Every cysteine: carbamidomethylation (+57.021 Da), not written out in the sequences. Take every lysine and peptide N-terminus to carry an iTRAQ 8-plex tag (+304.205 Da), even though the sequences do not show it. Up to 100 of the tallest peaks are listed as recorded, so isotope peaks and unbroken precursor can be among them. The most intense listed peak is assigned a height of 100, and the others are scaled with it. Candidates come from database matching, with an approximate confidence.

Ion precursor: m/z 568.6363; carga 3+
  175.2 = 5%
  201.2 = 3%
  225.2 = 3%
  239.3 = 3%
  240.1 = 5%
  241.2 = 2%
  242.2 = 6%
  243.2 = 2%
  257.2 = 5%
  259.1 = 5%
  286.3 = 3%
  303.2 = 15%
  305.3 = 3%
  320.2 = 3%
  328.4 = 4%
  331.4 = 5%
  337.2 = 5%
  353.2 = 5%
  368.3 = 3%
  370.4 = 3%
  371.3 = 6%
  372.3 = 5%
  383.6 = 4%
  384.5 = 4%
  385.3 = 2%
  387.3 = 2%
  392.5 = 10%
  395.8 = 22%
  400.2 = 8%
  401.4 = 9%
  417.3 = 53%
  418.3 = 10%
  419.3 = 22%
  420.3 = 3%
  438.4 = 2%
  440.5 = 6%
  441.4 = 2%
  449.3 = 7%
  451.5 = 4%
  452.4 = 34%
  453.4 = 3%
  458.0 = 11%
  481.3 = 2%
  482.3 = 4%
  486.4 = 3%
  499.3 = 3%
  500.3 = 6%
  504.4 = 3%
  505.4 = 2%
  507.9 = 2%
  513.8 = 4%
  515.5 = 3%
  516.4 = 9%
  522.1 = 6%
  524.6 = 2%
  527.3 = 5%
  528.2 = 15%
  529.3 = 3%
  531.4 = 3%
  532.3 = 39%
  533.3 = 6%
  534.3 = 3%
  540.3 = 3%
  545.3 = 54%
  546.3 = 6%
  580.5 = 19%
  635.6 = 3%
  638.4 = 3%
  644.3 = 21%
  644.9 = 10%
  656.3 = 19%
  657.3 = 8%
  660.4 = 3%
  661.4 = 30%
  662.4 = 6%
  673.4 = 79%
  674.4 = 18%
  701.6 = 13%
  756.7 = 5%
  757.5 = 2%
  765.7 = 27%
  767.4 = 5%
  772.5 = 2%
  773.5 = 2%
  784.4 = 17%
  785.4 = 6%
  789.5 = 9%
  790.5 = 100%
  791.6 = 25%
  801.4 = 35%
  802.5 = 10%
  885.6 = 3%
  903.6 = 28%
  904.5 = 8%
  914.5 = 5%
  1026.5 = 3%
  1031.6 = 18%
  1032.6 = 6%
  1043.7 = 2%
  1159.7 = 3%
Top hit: NIEELQQQNQR (99%)
Mass error: -2.0 ppm
Bonds covered: 10 of 10
Protein match: Nucleoprotein TPR (Tpr, F1MA98)
Position in protein: 542-552
Observed mass: 1702.887 Da
Peak assignments: 175.2 [y1] | 303.2 [y2] | 337.2 [y5^2] | 395.8 [b4^2] | 400.2 [y3-17] | 401.4 [y6^2] | 417.3 [y3] | 418.3 [y3 13C] | 419.3 [b1] | 420.3 [b1 13C] | 452.4 [b5^2] | 458.0 [y7^2] | 504.4 [a2] | 516.4 [b6^2] | 527.3 [y4-18] | 528.2 [y4-17] | 529.3 [y4-17 13C] | 532.3 [b2] | 533.3 [b2 13C] | 545.3 [y4] | 546.3 [y4 13C] | 580.5 [b7^2] | 644.3 [b8^2 or b3-17] | 656.3 [y5-17] | 657.3 [y5-17 13C] | 661.4 [b3] | 662.4 [b3 13C] | 673.4 [y5] | 674.4 [y5 13C] | 701.6 [b9^2] | 765.7 [b10^2] | 772.5 [b4-18] | 784.4 [y6-17] | 785.4 [y6-17 13C] | 790.5 [b4] | 791.6 [b4 13C] | 801.4 [y6] | 802.5 [y6 13C] | 885.6 [b5-18] | 903.6 [b5] | 904.5 [b5 13C] | 914.5 [y7] | 1031.6 [b6] | 1032.6 [b6 13C] | 1043.7 [y8] | 1159.7 [b7]

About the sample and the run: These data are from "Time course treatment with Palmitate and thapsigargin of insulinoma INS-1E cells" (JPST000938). The specimen is from Rattus rattus. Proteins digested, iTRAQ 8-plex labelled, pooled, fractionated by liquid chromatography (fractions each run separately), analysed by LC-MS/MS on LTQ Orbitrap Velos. Experimental condition: material: INS-1E insulinoma cells; strain: INS-1E. For digestion, trypsin was used. MS2 spectra: CID, acquired on LTQ Orbitrap Velos. Fragments were measured at unit resolution, so match them within 0.5 m/z.